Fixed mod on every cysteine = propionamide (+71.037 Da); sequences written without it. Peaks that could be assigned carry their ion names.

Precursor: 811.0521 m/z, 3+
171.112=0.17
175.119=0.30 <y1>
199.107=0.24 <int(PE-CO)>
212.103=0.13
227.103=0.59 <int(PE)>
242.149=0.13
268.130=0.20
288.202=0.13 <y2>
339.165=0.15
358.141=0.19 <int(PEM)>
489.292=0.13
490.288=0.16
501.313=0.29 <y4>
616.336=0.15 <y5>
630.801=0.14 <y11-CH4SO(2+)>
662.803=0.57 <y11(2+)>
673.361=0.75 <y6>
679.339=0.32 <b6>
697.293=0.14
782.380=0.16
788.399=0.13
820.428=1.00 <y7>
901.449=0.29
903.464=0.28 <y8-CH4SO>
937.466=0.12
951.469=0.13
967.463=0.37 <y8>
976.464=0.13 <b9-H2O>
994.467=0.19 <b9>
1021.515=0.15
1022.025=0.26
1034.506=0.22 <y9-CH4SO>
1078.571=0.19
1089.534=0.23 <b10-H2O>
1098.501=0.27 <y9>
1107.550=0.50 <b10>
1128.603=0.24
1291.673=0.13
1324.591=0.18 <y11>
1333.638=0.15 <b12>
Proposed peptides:
  LADELHMPSLPEMM[Oxidation]FGDNVLR	about even
  LADELHMPSLPEM[Oxidation]MFGDNVLR	less likely
The site of the modification is ambiguous.
From protein: TIP41-like protein (TIPRL, A0A3Q1MI24)

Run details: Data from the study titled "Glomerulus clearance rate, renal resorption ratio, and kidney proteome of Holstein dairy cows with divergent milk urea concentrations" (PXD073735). Sample from Bos taurus. The sample: strain: German Holstein; material: kidney cortex and medulla; medium: total mixed ration, 15% crude protein. The digestion used trypsin. Tandem mass spectra were obtained on Q Exactive HF.